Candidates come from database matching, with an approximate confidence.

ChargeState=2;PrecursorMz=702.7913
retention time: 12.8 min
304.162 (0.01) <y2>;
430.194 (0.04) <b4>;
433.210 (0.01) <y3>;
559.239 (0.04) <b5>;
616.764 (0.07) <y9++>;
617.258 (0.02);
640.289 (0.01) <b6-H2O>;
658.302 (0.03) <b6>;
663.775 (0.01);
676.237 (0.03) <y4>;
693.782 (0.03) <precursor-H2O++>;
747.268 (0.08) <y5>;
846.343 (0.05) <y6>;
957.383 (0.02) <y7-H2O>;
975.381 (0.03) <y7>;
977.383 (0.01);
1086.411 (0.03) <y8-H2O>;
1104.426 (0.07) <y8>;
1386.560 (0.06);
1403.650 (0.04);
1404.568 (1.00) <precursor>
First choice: GDKEEVAY(+79.97)EER
Confidence in the match: 99%
Modified residues: phosphorylation on Y8
Formula: C55H86N15O26P
Calculated mass: 1403.5606 Da
Precursor error: +5.3 ppm
Intensity explained: 91%
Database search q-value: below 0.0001

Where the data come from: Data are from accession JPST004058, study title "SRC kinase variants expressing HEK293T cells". Organism: Homo sapiens. The digesting enzyme was trypsin.